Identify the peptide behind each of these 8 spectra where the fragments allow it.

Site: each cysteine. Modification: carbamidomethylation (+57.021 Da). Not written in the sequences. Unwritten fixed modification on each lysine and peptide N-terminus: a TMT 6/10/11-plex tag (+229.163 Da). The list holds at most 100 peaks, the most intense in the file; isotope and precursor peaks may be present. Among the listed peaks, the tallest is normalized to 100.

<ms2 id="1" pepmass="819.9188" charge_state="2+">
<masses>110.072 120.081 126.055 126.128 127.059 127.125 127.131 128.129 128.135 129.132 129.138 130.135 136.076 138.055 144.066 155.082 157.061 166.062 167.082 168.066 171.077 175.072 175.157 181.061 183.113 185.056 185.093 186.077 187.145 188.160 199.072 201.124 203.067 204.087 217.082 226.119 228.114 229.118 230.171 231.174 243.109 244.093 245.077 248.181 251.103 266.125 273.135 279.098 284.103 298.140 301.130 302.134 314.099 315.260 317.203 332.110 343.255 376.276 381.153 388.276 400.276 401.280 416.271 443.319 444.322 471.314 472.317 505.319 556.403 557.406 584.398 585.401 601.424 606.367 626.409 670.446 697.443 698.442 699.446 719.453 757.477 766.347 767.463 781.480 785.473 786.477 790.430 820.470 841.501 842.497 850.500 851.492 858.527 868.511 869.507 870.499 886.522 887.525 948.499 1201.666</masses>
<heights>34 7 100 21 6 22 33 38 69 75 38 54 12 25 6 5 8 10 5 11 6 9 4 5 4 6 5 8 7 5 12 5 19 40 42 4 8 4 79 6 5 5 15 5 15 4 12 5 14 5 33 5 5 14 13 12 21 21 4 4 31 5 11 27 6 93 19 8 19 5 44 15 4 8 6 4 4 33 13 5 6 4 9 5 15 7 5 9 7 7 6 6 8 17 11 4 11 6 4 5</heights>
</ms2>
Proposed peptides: no reliable match

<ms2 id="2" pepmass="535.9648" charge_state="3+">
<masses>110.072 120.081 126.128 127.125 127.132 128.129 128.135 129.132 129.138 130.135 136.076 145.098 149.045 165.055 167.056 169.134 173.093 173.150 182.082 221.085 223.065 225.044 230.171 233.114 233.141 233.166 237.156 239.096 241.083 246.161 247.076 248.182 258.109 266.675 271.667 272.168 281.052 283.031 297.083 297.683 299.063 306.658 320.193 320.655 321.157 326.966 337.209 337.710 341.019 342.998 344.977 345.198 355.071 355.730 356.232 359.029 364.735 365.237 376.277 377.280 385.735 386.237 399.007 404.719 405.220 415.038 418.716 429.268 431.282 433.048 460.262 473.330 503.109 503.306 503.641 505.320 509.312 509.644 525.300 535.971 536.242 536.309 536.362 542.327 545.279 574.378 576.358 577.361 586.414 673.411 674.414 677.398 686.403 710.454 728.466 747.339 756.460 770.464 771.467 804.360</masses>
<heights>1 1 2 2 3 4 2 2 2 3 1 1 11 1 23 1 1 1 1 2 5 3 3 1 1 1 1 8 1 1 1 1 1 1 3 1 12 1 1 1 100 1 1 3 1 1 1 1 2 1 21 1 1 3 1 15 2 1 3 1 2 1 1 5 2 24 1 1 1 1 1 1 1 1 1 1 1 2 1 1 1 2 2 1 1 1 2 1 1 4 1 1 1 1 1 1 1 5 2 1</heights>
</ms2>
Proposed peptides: unassigned

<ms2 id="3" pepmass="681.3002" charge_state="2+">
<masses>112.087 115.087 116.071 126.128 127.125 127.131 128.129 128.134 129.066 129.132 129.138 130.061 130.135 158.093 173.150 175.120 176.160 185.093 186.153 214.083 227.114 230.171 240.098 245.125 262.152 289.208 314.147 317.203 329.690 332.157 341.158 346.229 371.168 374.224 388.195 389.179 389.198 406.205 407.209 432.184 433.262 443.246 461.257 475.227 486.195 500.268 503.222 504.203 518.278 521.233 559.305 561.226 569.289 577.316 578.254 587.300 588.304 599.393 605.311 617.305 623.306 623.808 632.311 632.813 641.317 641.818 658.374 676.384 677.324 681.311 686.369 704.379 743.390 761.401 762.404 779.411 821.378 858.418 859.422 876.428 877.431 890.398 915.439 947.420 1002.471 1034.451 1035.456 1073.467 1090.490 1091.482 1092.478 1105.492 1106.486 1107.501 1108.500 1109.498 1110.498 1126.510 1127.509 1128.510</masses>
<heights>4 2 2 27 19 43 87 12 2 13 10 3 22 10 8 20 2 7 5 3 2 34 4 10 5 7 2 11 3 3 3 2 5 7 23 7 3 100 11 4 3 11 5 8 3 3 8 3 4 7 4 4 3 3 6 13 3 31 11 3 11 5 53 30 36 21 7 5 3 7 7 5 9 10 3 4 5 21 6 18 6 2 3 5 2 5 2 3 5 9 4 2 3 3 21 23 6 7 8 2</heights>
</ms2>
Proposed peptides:
* SGS[+79.9663]GSVGN[+0.9840]GSSR [moderate, 80%]
* SGSGS[+79.9663]VGN[+0.9840]GSSR [very low, 20%]
Identified fragments, assuming the first: y(1) = 175.120, y(2) = 262.152, y(4) = 406.205, y(5) = 521.233, y(6) = 578.254, y(7) = 677.324, y(9) = 821.378, b(1) = 317.203, b(2) = 374.224, y(1)-NH3 = 158.093, y(2)-NH3 = 245.125, y(3)-NH3 = 332.157, y(4)-H2O = 388.195, y(4)-NH3 = 389.179, y(5)-H2O = 503.222, y(5)-NH3 = 504.203, y(6)-NH3 = 561.226, y(10)-H3PO4 = 890.398, y(11)-H3PO4 = 947.420, b(3)-H3PO4 = 443.246, b(4)-H3PO4 = 500.268, b(5)-H3PO4 = 587.300, b(6)-H3PO4 = 686.369, b(7)-H3PO4 = 743.390, b(8)-H3PO4 = 858.418, b(9)-H3PO4 = 915.439, b(10)-H3PO4 = 1002.471, a(1) = 289.208, a(2) = 346.229, precursor-H3PO4²⁺ = 632.311, Imm-R-NH3 = 112.087, cleaved tag = 230.171, reporter ion = 126.128, reporter ion = 127.125, reporter ion = 127.131, reporter ion = 128.129, reporter ion = 128.134, reporter ion = 129.132, reporter ion = 129.138, reporter ion = 130.135, y(4)-H2O iso1 = 389.198, y(4) iso1 = 407.209, b(5)-H3PO4 iso1 = 588.304, precursor-H3PO4²⁺ iso1 = 632.813, b(8)-H3PO4 iso1 = 859.422

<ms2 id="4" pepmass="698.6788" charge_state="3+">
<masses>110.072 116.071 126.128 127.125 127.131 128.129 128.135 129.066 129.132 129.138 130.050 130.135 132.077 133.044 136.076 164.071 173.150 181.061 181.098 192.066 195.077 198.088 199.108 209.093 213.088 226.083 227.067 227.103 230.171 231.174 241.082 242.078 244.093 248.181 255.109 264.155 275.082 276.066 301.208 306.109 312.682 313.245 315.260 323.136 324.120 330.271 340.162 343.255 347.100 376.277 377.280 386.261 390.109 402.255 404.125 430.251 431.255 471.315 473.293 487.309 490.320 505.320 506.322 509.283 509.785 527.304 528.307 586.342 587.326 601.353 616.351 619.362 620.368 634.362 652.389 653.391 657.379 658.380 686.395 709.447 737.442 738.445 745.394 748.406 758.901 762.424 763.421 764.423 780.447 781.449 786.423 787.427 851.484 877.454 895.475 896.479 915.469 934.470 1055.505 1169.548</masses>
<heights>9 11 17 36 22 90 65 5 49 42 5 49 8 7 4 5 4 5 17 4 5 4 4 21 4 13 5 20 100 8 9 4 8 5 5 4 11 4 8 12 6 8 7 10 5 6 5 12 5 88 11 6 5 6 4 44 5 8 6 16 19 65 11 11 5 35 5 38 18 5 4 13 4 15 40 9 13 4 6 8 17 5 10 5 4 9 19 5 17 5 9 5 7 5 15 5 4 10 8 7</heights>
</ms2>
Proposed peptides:
* AEPPLNAS[+79.9663]AGDQEEK [very high, 99%]
Identified fragments: y(1) = 376.277, y(2) = 505.320, y(3) = 634.362, y(4) = 762.424, y(5) = 877.454, y(6) = 934.470, b(1) = 301.208, b(2) = 430.251, b(3) = 527.304, b(5) = 737.442, b(6) = 851.484, y(2)-H2O = 487.309, y(3)-H2O = 616.351, y(4)-NH3 = 745.394, a(2) = 402.255, a(5) = 709.447, internal AGD = 244.093, cleaved tag = 230.171, reporter ion = 126.128, reporter ion = 127.125, reporter ion = 127.131, reporter ion = 128.129, reporter ion = 128.135, reporter ion = 129.132, reporter ion = 129.138, reporter ion = 130.135, cleaved tag iso1 = 231.174, y(1) iso1 = 377.280, b(2) iso1 = 431.255, y(2) iso1 = 506.322, b(3) iso1 = 528.307, b(5) iso1 = 738.445

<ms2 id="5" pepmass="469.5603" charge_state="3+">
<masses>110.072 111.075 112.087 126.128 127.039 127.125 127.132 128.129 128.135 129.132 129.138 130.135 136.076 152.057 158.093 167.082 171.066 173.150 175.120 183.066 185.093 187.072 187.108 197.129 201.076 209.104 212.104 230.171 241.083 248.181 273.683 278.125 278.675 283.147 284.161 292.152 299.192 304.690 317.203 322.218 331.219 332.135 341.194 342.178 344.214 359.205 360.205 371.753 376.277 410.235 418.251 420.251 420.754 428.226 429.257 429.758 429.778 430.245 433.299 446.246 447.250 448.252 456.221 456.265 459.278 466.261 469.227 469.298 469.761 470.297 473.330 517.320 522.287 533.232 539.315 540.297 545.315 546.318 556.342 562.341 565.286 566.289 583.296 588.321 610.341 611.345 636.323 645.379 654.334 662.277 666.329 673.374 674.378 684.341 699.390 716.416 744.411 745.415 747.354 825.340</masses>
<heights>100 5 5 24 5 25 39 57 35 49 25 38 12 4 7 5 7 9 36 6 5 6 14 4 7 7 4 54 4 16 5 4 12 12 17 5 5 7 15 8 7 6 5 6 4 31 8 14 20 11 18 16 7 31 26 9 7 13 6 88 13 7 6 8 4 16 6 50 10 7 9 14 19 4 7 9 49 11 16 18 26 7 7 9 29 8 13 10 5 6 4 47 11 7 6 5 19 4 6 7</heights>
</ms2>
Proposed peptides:
* SEVQAHS[+79.9663]PSR [very high, 99%]
Identified fragments: y(1) = 175.120, y(3) = 359.205, y(5)²⁺ = 332.135, b(1) = 317.203, b(2) = 446.246, b(3) = 545.315, b(4) = 673.374, b(5) = 744.411, y(1)-NH3 = 158.093, y(3)-H2O = 341.194, y(3)-NH3 = 342.178, y(5)-H3PO4 = 565.286, y(5)-H3PO4²⁺ = 283.147, y(6)-H3PO4 = 636.323, a(2) = 418.251, a(3) = 517.320, a(4) = 645.379, a(5) = 716.416, internal PS-H2O = 167.082, internal PS = 185.093, internal AH = 209.104, Imm-H = 110.072, Imm-R-NH3 = 112.087, cleaved tag = 230.171, reporter ion = 126.128, reporter ion = 127.125, reporter ion = 127.132, reporter ion = 128.129, reporter ion = 128.135, reporter ion = 129.132, reporter ion = 129.138, reporter ion = 130.135, Imm-H iso1 = 111.075, y(3) iso1 = 360.205, b(2) iso1 = 447.250, b(2) iso2 = 448.252, b(3) iso1 = 546.318, y(5)-H3PO4 iso1 = 566.289, b(4) iso1 = 674.378, b(5) iso1 = 745.415

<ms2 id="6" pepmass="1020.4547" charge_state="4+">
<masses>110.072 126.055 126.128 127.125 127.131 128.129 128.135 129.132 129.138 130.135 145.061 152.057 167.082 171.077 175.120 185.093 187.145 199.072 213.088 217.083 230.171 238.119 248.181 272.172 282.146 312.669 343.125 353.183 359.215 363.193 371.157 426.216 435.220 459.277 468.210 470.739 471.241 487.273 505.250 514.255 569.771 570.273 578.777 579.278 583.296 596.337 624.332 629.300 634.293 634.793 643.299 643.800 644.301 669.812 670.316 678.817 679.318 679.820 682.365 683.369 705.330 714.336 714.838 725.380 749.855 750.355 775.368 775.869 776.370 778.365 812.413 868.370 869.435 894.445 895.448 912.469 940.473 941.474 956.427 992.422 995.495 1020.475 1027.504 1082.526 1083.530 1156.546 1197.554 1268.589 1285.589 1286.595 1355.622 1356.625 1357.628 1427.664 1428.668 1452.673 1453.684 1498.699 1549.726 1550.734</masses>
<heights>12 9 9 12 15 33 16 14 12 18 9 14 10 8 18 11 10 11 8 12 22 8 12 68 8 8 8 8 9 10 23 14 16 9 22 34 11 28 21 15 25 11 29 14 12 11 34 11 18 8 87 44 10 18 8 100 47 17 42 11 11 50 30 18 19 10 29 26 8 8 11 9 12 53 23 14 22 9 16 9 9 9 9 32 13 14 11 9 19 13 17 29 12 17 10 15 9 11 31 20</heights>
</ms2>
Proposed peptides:
* EGAHTSGASEEAAAGSSESGSTLQPPSADSTPDVNQS[+79.9663]PR [very high, 99%]
Identified fragments: y(1) = 175.120, y(2) = 272.172, y(8) = 992.422, b(1) = 359.215, b(3) = 487.273, b(4) = 624.332, b(4)²⁺ = 312.669, b(5) = 725.380, b(5)²⁺ = 363.193, b(6) = 812.413, b(7) = 869.435, b(7)²⁺ = 435.220, b(8) = 940.473, b(8)²⁺ = 470.739, b(9) = 1027.504, b(9)²⁺ = 514.255, b(10) = 1156.546, b(10)²⁺ = 578.777, b(11) = 1285.589, b(11)²⁺ = 643.299, b(12) = 1356.625, b(12)²⁺ = 678.817, b(13) = 1427.664, b(13)²⁺ = 714.336, b(14) = 1498.699, b(14)²⁺ = 749.855, b(15)²⁺ = 778.365, y(5)-H3PO4 = 583.296, y(6)-H3PO4 = 682.365, y(8)-H3PO4 = 894.445, y(9)-H3PO4 = 995.495, y(10)-H3PO4 = 1082.526, y(11)-H3PO4 = 1197.554, y(12)-H3PO4 = 1268.589, y(13)-H3PO4 = 1355.622, y(14)-H3PO4 = 1452.673, y(15)-H3PO4 = 1549.726, y(15)-H3PO4²⁺ = 775.368, b(7)-H2O²⁺ = 426.216, b(9)-H2O²⁺ = 505.250, b(10)-H2O²⁺ = 569.771, b(11)-H2O²⁺ = 634.293, b(12)-H2O²⁺ = 669.812, b(13)-H2O²⁺ = 705.330, a(3) = 459.277, a(4) = 596.337, a(8) = 912.469, internal SG = 145.061, internal PS-H2O = 167.082, internal PS = 185.093, internal SE-H2O = 199.072, internal PD = 213.088, internal SE = 217.083, internal PPS = 282.146, internal PPSA = 353.183, internal PSAD = 371.157, internal PPSAD = 468.210, Imm-H = 110.072, cleaved tag = 230.171, reporter ion = 126.128, reporter ion = 127.125, reporter ion = 127.131, reporter ion = 128.129, reporter ion = 128.135, reporter ion = 129.132, reporter ion = 129.138, reporter ion = 130.135, b(8)²⁺ iso1 = 471.241, b(10)-H2O²⁺ iso1 = 570.273, b(10)²⁺ iso1 = 579.278, b(11)-H2O²⁺ iso1 = 634.793, b(11)²⁺ iso1 = 643.800, b(11)²⁺ iso2 = 644.301, b(12)-H2O²⁺ iso1 = 670.316, b(12)²⁺ iso1 = 679.318, b(12)²⁺ iso2 = 679.820, y(6)-H3PO4 iso1 = 683.369, b(13)²⁺ iso1 = 714.838, b(14)²⁺ iso1 = 750.355, y(15)-H3PO4²⁺ iso1 = 775.869, y(15)-H3PO4²⁺ iso2 = 776.370, y(8)-H3PO4 iso1 = 895.448, b(8) iso1 = 941.474, y(10)-H3PO4 iso1 = 1083.530, b(11) iso1 = 1286.595, b(12) iso1 = 1357.628, b(13) iso1 = 1428.668, y(14)-H3PO4 iso1 = 1453.684, y(15)-H3PO4 iso1 = 1550.734

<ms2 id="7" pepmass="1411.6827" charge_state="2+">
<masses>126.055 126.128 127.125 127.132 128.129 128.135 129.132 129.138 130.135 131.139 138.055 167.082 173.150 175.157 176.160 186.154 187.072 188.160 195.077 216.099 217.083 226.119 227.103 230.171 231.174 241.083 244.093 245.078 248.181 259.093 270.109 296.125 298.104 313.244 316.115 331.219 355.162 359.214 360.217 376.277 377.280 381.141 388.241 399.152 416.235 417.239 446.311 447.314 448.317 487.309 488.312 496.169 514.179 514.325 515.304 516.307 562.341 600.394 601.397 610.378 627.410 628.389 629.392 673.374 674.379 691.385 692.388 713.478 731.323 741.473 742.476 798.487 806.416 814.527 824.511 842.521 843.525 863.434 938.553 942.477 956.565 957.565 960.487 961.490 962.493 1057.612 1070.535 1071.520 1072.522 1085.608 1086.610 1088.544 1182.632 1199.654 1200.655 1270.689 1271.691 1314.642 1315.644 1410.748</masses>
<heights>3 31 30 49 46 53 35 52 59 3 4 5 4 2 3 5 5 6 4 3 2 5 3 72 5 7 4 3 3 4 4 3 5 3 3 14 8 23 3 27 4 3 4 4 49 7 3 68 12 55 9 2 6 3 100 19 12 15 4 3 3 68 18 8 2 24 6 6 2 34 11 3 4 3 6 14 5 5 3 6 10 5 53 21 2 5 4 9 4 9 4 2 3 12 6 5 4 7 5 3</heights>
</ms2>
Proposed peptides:
* EGVILTNENAAS[+79.9663]PEQPGDEDAK [very high, 99%]
Identified fragments: y(1) = 376.277, y(2) = 447.314, y(3) = 562.341, y(4) = 691.385, y(5) = 806.416, y(6) = 863.434, y(7) = 960.487, y(8) = 1088.544, y(10) = 1314.642, b(1) = 359.214, b(2) = 416.235, b(3) = 515.304, b(4) = 628.389, b(5) = 741.473, b(6) = 842.521, b(7) = 956.565, b(8) = 1085.608, b(9) = 1199.654, b(10) = 1270.689, y(4)-H2O = 673.374, y(7)-H2O = 942.477, y(8)-H2O = 1070.535, y(8)-NH3 = 1071.520, b(4)-H2O = 610.378, b(6)-H2O = 824.511, b(7)-H2O = 938.553, b(9)-NH3 = 1182.632, a(1) = 331.219, a(2) = 388.241, a(3) = 487.309, a(4) = 600.394, a(5) = 713.478, a(6) = 814.527, a(8) = 1057.612, internal DA = 187.072, internal TN = 216.099, internal DE-CO = 217.083, internal QP = 226.119, internal PE = 227.103, internal NE = 244.093, internal DE = 245.078, internal PGD = 270.109, internal EDA-H2O = 298.104, internal EDA = 316.115, internal PEQ = 355.162, internal PGDE = 399.152, internal PGDED = 514.179, cleaved tag = 230.171, reporter ion = 126.128, reporter ion = 127.125, reporter ion = 127.132, reporter ion = 128.129, reporter ion = 128.135, reporter ion = 129.132, reporter ion = 129.138, reporter ion = 130.135, reporter ion = 131.139, cleaved tag iso1 = 231.174, b(1) iso1 = 360.217, y(1) iso1 = 377.280, b(2) iso1 = 417.239, y(2) iso1 = 448.317, a(3) iso1 = 488.312, b(3) iso1 = 516.307, a(4) iso1 = 601.397, b(4) iso1 = 629.392, y(4)-H2O iso1 = 674.379, y(4) iso1 = 692.388, b(5) iso1 = 742.476, b(6) iso1 = 843.525, b(7) iso1 = 957.565, y(7) iso1 = 961.490, y(7) iso2 = 962.493, y(8)-NH3 iso1 = 1072.522, b(8) iso1 = 1086.610, b(9) iso1 = 1200.655, b(10) iso1 = 1271.691, y(10) iso1 = 1315.644

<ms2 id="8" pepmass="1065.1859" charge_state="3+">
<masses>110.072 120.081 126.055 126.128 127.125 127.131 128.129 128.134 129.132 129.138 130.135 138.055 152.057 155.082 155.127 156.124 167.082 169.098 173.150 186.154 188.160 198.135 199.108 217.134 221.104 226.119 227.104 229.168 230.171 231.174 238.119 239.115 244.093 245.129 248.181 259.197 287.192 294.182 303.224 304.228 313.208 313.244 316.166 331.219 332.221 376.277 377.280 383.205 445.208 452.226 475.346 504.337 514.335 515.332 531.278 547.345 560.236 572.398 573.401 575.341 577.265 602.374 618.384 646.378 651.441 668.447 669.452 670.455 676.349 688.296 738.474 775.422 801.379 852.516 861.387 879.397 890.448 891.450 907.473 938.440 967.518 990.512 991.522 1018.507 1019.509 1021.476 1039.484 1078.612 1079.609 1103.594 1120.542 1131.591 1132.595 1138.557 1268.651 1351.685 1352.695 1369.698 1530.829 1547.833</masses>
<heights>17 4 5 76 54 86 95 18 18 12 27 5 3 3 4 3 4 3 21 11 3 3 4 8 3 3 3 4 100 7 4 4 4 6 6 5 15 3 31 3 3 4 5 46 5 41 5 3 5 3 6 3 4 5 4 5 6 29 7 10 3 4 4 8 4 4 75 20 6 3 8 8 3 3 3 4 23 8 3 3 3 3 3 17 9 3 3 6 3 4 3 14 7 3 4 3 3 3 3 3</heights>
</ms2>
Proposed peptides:
* TPFAEDQLHTVPERS[+79.9663]PENS[+79.9663]PPVK [high, 85%]
* TPFAEDQLHT[+79.9663]VPERSPENS[+79.9663]PPVK [very low, 15%]
Identified fragments, assuming the first: y(1) = 376.277, y(2) = 475.346, y(3) = 572.398, y(4) = 669.452, b(1) = 331.219, b(3) = 575.341, b(4) = 646.378, b(5) = 775.422, b(6) = 890.448, b(7) = 1018.507, b(8) = 1131.591, b(9) = 1268.651, b(10) = 1369.698, y(4)-H2O = 651.441, y(5)-H3PO4 = 738.474, y(6)-H3PO4 = 852.516, y(8)-H3PO4 = 1078.612, b(10)-H2O = 1351.685, b(10)-H2O²⁺ = 676.349, a(1) = 303.224, a(3) = 547.345, a(4) = 618.384, a(7) = 990.512, a(8) = 1103.594, internal PE-CO = 199.108, internal PF-CO = 217.134, internal HT-H2O = 221.104, internal PE = 227.104, internal HT = 239.115, internal DQ = 244.093, internal PF = 245.129, internal PPV = 294.182, internal PFA = 316.166, internal PER = 383.205, internal PFAE = 445.208, internal PFAED = 560.236, internal PFAEDQ = 688.296, Imm-H = 110.072, Imm-F = 120.081, cleaved tag = 230.171, reporter ion = 126.128, reporter ion = 127.125, reporter ion = 127.131, reporter ion = 128.129, reporter ion = 128.134, reporter ion = 129.132, reporter ion = 129.138, reporter ion = 130.135, cleaved tag iso1 = 231.174, a(1) iso1 = 304.228, b(1) iso1 = 332.221, y(1) iso1 = 377.280, y(3) iso1 = 573.401, y(4) iso1 = 670.455, b(6) iso1 = 891.450, a(7) iso1 = 991.522, b(7) iso1 = 1019.509, y(8)-H3PO4 iso1 = 1079.609, b(8) iso1 = 1132.595, b(10)-H2O iso1 = 1352.695

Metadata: The sample was prepared from Mus musculus.